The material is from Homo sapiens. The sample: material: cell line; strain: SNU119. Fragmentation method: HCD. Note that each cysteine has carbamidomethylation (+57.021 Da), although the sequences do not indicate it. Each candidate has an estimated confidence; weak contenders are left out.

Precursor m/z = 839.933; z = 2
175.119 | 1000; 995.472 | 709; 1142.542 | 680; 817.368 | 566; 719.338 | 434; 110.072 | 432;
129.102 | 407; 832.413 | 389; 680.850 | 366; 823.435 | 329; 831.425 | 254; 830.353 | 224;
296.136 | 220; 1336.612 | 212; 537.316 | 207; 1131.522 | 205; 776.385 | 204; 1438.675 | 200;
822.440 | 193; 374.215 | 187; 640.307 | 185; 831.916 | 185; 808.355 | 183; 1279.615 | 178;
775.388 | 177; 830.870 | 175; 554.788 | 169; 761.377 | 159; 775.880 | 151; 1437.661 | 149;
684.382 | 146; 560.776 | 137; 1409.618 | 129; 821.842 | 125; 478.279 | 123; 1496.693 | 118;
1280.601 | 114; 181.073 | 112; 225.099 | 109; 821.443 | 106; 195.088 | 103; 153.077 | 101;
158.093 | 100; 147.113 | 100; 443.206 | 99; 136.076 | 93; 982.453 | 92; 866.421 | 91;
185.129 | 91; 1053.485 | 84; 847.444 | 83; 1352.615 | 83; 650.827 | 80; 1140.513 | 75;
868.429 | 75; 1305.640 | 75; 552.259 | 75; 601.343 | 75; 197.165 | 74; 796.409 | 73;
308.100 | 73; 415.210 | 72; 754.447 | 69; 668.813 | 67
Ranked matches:
1) KITGHFYACQVAQR, 99%
Modified residues: only the fixed ones; Formula: C74H115N23O20S; Monoisotopic mass: 1677.8409 Da; Share of listed intensity explained: 55%; From protein: Insulin-like growth factor 2 mRNA-binding protein 3 (IGF2BP3, O00425); Protein positions: 538-551; Taxon: Homo sapiens; Precursor neutral mass: 1677.851 Da; Residues the ladder does not order: Q10-V11, A12-Q13
Annotated peaks: imm H (110.072), imm Y (136.076), y1-NH3 (158.093), y1 (175.119), internal GH (195.088), internal TGH (296.136), y3 (374.215), internal TGHF (443.206), b5 (537.316), y5 (601.343), y10^2 (640.307), y11^2 (668.813), b6 (684.382), y12^2 (719.338), y6 (761.377), y13^2 (775.880), y13^2 iso1 (776.385), prec-NH3^2 (831.425), y7 (832.413), b7 (847.444), y8 (995.472), y9 (1142.542), y10 (1279.615), b11 (1305.640), y11 (1336.612), y12 (1437.661), y12 iso1 (1438.675)